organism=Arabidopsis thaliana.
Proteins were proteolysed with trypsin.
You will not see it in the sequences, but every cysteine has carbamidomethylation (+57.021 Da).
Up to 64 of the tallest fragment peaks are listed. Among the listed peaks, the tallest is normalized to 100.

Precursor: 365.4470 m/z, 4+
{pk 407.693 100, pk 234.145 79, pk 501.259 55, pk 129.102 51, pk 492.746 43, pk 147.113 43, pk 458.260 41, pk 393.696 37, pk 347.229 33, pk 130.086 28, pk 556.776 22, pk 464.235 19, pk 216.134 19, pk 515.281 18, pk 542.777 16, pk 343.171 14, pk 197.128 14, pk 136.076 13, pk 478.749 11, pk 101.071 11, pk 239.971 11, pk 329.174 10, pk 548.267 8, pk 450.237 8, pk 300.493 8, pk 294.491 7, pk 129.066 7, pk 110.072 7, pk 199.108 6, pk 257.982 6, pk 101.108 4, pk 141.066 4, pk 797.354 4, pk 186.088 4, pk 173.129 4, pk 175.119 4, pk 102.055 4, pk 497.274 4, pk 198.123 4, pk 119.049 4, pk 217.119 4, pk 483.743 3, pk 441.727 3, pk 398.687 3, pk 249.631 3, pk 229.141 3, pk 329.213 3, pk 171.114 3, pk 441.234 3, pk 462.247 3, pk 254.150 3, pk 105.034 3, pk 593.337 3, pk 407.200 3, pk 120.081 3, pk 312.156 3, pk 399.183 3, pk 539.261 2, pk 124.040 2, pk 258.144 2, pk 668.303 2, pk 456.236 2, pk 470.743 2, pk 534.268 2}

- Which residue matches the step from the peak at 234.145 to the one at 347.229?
  Gap: 113.084 | Match: leucine or isoleucine (L/I) | Residue mass: 113.084

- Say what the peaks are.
  y1 +K 147.113, y2 +S 234.145, y3 +L 347.229, b6++ 343.171, b7++ +E 407.693, b8++ +L 464.235, b9++ +G 492.746, b10++ +Q 556.776, y1-H2O 129.102, y1-NH3 130.086, y2-H2O 216.134, y2-NH3 217.119, y4-NH3 458.260, y4-H2O++ 229.141, y5-NH3 515.281, y5-NH3++ 258.144, b7-NH3 797.354, b7-H2O++ 398.687, b7-NH3++ 399.183, b9-H2O++ 483.743, b10-NH3++ 548.267, int LG 171.114, int GQ 186.088, imm. Q 101.071, imm. K 101.108, imm. E 102.055

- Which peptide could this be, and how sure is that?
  {"GGERREELGQLSK": "very high"}

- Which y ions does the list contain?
  y1, y2 and y3.